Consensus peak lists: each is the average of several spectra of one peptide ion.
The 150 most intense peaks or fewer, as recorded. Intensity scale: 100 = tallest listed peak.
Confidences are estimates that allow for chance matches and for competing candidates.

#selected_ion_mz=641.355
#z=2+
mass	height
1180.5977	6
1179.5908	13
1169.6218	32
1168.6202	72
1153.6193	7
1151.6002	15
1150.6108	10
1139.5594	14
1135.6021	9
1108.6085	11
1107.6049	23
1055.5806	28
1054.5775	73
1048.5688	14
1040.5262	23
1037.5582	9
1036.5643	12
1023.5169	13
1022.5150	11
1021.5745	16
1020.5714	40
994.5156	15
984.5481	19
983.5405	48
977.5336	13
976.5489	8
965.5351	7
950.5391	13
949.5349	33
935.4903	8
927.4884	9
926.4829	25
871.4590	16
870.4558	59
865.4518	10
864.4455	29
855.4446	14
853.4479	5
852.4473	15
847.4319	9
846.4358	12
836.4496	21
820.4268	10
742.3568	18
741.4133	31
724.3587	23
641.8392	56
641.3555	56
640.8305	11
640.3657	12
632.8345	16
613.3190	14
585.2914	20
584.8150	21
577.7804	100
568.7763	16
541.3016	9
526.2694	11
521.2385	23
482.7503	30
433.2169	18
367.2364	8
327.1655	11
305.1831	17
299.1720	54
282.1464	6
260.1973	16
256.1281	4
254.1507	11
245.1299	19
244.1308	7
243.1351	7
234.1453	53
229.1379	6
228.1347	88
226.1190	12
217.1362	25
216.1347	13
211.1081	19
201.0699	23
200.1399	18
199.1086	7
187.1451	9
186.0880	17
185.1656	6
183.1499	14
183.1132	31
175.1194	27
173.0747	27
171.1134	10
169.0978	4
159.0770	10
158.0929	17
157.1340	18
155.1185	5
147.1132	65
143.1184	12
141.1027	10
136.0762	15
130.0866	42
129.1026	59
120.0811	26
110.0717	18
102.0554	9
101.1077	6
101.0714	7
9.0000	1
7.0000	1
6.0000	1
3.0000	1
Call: INALETVTIASK with a sodium ion in place of a proton (+21.982 Da) (unlocalised)
Estimated probability: 99%
Also possible: none in contention
Protein match: Large ribosomal subunit protein bL9 (rplI, P0A7R1) | Location: 72-83
Fragment ions:
immonium K 101.11
y_1-H2O+ 129.10
y_1-NH3+ 130.09
y_1+ 147.11
internal NA-CO 158.09
internal AS 159.08
internal NA 186.09
a_2+ 200.14
b_2-NH3+ 211.11
y_2-H2O+ 216.13
b_2+ 228.13
b_2+ isotope 229.14
y_2+ 234.15
b_3-NH3+ 282.15
b_3+ 299.17
y_3+ 305.18
y_11++ 584.82
parent++ 641.36
a_8+ 836.45
b_8-H2O+ 846.44
b_8-H2O+ isotope 847.43
y_8-H2O+ 852.45
y_8-H2O+ isotope 853.45
b_8+ 864.45
b_8+ isotope 865.45
y_8+ 870.46
y_8+ isotope 871.46
a_9+ 949.53
a_9+ isotope 950.54
y_9-H2O+ 965.54
b_9+ 977.53
y_9+ 983.54
y_9+ isotope 984.55
a_10+ 1020.57
a_10+ isotope 1021.57
y_10-H2O+ 1036.56
y_10-H2O+ isotope 1037.56
b_10+ 1048.57
y_10+ 1054.58
y_10+ isotope 1055.58
a_11+ 1107.60
a_11+ isotope 1108.61
b_11+ 1135.60
y_11-H2O+ 1150.61
y_11-NH3+ 1151.60
y_11+ 1168.62
y_11+ isotope 1169.62

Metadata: The sample originates from Escherichia coli. Tandem mass spectra were obtained by HCD.